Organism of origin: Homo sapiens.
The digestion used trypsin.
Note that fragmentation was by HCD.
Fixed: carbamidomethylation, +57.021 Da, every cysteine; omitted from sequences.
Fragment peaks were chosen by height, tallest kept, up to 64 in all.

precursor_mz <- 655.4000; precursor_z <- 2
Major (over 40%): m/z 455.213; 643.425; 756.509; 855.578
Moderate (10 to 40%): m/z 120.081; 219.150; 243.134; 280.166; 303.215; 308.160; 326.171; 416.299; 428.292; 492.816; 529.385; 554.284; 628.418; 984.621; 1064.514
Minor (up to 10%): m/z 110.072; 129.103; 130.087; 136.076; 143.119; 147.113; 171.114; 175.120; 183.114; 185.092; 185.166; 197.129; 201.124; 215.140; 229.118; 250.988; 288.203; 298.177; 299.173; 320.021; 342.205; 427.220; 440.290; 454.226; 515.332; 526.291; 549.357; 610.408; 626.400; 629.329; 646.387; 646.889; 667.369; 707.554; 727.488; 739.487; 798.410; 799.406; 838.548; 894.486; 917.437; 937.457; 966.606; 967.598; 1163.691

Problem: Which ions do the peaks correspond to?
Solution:
147.113	y1
303.215	y2
416.299	y3
529.385	y4
643.425	y5
756.509	y6
855.578	y7
428.292	y7²⁺
984.621	y8
492.816	y8²⁺
549.357	y9²⁺
326.171	b3
455.213	b4
554.284	b5
667.369	b6
894.486	b8
1163.691	b10
129.103	y1-H2O
130.087	y1-NH3
626.400	y5-NH3
739.487	y6-NH3
838.548	y7-NH3
966.606	y8-H2O
967.598	y8-NH3
308.160	b3-H2O
185.092	a2
298.177	a3
427.220	a4
526.291	a5
646.387	p-H2O²⁺
646.889	p-NH3²⁺
197.129	internal TL-H2O
201.124	internal EV-CO
215.140	internal TL
229.118	internal EV
243.134	internal LE
342.205	internal LEV
440.290	internal VINL

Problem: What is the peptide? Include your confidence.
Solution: [Gln->pyro-Glu]-QTLEVINLLRK 99%